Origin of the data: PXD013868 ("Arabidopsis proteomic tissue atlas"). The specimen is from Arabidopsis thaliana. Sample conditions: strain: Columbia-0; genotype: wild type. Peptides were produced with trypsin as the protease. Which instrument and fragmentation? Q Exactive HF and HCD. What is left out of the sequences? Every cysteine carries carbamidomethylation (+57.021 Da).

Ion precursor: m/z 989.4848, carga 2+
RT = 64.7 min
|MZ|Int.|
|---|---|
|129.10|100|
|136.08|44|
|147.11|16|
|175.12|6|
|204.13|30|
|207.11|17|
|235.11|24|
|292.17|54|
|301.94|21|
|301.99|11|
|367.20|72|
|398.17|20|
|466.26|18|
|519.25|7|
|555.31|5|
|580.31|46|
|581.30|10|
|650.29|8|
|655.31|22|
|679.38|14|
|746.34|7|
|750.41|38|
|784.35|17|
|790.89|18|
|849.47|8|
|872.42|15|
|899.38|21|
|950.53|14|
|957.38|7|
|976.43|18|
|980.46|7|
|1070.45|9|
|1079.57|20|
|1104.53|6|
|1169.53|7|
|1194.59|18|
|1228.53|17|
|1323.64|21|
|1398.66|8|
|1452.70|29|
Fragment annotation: 147.11 [y1 +K], 204.13 [y2 +G], 367.20 [y3 +Y], 466.26 [y4 +V], 580.31 [y5 +N], 679.38 [y6 +V], 750.41 [y7 +A], 849.47 [y8 +V], 950.53 [y9 +T], 1079.57 [y10 +E], 1194.59 [y11 +D], 1323.64 [y12 +E], 790.89 [y14^2 +KE], 872.42 [y15^2 +Y], 235.11 [b2 +SF], 398.17 [b3 +Y], 655.31 [b5 +KE], 784.35 [b6 +E], 899.38 [b7 +D], 1228.53 [b10 +ETV], 650.29 [b11^2 +A], 129.10 [y1-H2O], 207.11 [a2], 980.46 [p-H2O^2], 292.17 [internal-YK], 136.08 [immonium Y]
Matches:
1. SFYKEEDETVAVNVYGK, 90%
Modifications: none | Chemical formula: C89H132N20O31 | Monoisotopic mass: 1976.9367 Da | Precursor error: +9.3 ppm | Neutral mass: 1976.955 Da | Residues whose order the peaks leave open: S1-F2, K4-E5